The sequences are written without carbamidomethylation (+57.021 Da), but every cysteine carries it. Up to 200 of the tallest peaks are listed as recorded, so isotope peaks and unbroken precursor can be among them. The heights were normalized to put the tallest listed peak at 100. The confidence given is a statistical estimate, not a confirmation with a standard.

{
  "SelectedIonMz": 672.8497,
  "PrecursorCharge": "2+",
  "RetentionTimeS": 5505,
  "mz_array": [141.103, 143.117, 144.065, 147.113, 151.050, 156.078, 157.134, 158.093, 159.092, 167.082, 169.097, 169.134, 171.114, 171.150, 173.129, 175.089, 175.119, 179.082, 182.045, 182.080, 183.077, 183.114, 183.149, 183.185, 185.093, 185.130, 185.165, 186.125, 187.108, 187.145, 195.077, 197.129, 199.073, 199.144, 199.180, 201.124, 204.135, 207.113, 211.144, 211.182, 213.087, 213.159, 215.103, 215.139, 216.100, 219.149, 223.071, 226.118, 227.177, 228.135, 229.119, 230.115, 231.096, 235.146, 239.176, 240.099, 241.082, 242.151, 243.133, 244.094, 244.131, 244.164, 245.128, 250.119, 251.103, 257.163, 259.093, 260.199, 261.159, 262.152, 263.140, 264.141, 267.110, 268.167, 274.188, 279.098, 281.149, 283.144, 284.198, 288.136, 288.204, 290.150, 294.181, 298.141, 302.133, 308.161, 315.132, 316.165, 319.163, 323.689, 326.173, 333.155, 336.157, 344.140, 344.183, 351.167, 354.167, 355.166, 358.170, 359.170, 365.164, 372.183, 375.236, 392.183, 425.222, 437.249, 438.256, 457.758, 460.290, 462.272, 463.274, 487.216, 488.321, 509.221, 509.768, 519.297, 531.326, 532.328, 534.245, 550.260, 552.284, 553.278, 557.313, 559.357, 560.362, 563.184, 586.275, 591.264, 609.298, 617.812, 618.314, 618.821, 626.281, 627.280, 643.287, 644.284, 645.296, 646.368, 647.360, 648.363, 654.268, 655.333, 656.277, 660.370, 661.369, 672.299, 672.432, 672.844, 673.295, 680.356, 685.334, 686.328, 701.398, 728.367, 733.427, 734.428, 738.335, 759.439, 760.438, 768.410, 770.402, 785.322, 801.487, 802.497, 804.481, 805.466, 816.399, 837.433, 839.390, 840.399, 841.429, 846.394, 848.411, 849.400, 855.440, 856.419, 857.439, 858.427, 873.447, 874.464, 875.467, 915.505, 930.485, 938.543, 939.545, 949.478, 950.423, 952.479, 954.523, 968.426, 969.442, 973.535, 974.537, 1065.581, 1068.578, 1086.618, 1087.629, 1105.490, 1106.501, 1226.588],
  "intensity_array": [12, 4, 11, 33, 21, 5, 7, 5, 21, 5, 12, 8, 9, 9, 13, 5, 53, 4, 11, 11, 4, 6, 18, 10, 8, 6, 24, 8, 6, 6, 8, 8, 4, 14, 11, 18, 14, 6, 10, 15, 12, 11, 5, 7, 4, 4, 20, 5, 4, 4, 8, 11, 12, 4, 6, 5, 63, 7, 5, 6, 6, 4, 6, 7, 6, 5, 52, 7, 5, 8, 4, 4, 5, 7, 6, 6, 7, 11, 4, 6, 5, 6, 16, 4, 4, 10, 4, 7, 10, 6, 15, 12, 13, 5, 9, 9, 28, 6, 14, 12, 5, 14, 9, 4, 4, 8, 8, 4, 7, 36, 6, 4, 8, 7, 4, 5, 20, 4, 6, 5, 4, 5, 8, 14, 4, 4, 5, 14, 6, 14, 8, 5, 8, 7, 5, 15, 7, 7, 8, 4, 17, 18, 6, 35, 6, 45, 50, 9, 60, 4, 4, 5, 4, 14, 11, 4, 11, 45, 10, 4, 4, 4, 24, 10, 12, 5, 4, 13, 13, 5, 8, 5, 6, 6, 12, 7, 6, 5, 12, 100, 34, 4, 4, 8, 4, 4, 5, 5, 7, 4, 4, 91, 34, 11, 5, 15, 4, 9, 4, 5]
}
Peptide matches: {"[Acetyl]-ESIVDVEASVVR": "high, 85%", "something unlisted": "very low, 15%"}
Chemical formula: C57H97N15O22 | Theoretical neutral mass: 1343.6933 Da | Precursor mass error: -6.3 ppm | Intensity explained: 30% | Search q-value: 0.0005 | Protein match: Aspartate--tRNA ligase, cytoplasmic (A0A8R2M3E1) | Organism: Bombyx mori | Observed mass: 1343.685 Da
Fragment matches:
- 144.065: a1
- 158.093: y1-NH3
- 175.119: y1
- 231.096: a2
- 241.082: b2-H2O
- 257.163: y2-NH3
- 259.093: b2
- 274.188: y2
- 344.183: a3
- 354.167: b3-H2O
- 460.290: y4
- 531.326: y5
- 532.328: y5 isotope
- 586.275: b5
- 660.370: y6
- 661.369: y6 isotope
- 759.439: y7
- 760.438: y7 isotope
- 857.439: y8-NH3
- 874.464: y8
- 875.467: y8 isotope
- 973.535: y9
- 974.537: y9 isotope
- 1086.618: y10
- 1087.629: y10 isotope

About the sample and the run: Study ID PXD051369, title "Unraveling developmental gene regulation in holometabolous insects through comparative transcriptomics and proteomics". The sample derives from Bombyx mori. The enzyme used for digestion was trypsin. Recorded with HCD fragmentation (instrument: Orbitrap Exploris 480).